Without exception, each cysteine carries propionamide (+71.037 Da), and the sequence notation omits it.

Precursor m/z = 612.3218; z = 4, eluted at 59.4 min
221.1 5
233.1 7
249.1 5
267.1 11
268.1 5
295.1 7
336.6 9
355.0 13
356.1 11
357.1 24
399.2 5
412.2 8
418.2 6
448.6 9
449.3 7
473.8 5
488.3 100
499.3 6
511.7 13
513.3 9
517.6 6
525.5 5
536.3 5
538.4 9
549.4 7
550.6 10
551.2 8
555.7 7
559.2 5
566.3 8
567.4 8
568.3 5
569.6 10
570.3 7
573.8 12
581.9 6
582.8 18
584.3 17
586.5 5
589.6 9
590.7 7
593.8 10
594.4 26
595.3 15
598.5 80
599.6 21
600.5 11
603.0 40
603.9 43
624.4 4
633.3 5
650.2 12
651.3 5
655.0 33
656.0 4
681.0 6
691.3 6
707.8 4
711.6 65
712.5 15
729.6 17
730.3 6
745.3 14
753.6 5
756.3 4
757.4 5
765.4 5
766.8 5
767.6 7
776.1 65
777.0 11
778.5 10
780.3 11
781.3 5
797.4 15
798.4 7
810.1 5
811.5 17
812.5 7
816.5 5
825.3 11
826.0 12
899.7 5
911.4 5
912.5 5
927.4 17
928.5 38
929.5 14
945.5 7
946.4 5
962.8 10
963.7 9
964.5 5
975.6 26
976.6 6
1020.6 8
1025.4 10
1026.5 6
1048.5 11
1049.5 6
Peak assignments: 598.5 -> y10^2+, 655.0 -> y11^2+, 711.6 -> y12^2+, 776.1 -> y13^2+, 825.3 -> y14^2+, 729.6 -> y19^3+, 650.2 -> b6, 797.4 -> b7, 1025.4 -> b9, 945.5 -> b17^2+, 357.1 -> b3-H2O, 633.3 -> b6-NH3, 780.3 -> b7-NH3, 651.3 -> b6 isotope, 781.3 -> b7-NH3 isotope, 798.4 -> b7 isotope, 1026.5 -> b9 isotope
Potential peptides: {"IM[Oxidation]NFGAFVEILPNKEGLCHVK": "99%"}
Modified residues: oxidation on M2; Chemical formula: C111H176N28O30S2; Calculated mass: 2445.2549 Da; Precursor mass error: +1.3 ppm; Matched intensity: 29%; Backbone bonds with an ion: 8 of 20; Neutral mass: 2445.258 Da

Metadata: Recorded for this sample: run type: fraction series; organism: Methanosaeta and Candidatus Velamenicoccus archaeovorus (enrichment culture); material: cells; medium: methanogenic medium with limonene as carbon source; extract: 10 000 S pellet (10kS cells); fraction: gel slice 04. Protease for the digest: trypsin. Instrument: LTQ Orbitrap Velos (fragmentation by CID). Fragments were measured at unit resolution, so match them within 0.5 m/z.